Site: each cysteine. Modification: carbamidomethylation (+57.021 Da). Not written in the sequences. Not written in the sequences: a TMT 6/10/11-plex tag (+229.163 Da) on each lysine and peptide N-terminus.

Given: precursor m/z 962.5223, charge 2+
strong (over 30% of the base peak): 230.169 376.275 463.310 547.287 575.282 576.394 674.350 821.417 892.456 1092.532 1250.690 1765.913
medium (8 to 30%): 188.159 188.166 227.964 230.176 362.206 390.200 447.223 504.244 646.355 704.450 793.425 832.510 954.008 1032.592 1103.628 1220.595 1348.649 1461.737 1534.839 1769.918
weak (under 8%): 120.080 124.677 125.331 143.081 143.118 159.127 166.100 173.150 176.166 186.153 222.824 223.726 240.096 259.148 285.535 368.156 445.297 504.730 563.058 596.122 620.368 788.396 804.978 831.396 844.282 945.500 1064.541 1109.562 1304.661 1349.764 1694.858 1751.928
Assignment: CGGAVFAAEQQLSK
ID confidence: very strong, 99%
Bonds covered: 12 of 13; Protein: Muscle LIM protein Mlp84B (Mlp84B, Q24400); Protein positions: 328-341; Order not fixed by the main ion series: A8-E9
Assigned peaks: 120.08 [immonium F]; 143.08 [int AA]; 230.17 [whole tag]; 362.21 [a1+]; 376.28 [y1+]; 390.20 [b1+]; 445.30 [y2-H2O+]; 447.22 [b2+]; 463.31 [y2+]; 504.24 [b3+]; 547.29 [a4+]; 575.28 [b4+]; 576.39 [y3+]; 646.36 [a5+]; 674.35 [b5+]; 704.45 [y4+]; 793.43 [a6+]; 821.42 [b6+]; 832.51 [y5+]; 892.46 [b7+]; 954.01 [p-NH3++]; 1032.59 [y7+]; 1064.54 [a9+]; 1092.53 [b9+]; 1103.63 [y8+]; 1220.60 [b10+]; 1250.69 [y9+]; 1348.65 [b11+]; 1349.76 [y10+]; 1461.74 [b12+]; 1534.84 [y13+]

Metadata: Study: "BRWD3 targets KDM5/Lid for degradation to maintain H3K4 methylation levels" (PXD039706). Organism: Drosophila melanogaster. Experimental condition: material: embryos; time: 18-24 h after egg laying; extract: anti-HA immunoprecipitation; mixed conditions: BRWD3-HA IP and Oregon-R control IP, 3 replicates each. Protein cleavage by trypsin. Fragmentation by HCD; spectra measured on Orbitrap Fusion.